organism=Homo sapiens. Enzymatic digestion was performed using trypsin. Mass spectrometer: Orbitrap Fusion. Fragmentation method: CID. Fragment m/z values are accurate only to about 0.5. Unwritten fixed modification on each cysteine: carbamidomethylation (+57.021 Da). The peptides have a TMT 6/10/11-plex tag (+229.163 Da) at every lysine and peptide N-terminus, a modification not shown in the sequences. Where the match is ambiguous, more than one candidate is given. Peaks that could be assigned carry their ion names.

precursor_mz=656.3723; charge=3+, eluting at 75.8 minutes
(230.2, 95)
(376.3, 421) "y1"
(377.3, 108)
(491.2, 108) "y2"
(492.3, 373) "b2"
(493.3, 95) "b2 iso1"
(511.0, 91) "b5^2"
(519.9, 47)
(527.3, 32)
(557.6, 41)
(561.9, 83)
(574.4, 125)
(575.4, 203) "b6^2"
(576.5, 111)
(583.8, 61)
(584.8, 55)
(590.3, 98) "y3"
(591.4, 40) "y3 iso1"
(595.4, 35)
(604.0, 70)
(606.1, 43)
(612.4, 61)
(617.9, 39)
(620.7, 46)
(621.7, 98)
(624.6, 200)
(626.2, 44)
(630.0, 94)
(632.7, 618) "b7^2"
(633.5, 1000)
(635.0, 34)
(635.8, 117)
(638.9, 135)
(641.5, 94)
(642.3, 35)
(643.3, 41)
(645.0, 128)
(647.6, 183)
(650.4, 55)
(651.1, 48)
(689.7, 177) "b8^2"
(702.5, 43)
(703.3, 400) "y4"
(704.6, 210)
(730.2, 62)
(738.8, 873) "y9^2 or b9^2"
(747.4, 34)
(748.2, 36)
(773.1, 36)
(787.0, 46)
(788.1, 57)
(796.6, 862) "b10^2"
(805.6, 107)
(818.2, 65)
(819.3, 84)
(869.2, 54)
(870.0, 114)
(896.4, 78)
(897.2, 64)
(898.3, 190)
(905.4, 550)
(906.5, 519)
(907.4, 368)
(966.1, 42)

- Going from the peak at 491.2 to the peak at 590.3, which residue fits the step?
  A gap of 99.1 fits valine (V), residue mass 99.1.

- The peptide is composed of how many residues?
  A total of 11 residues.

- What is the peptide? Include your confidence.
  {"FDGKNEDLVDK": "very high"}

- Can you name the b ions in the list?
  b2, b5, b6, b7, b8 and b10.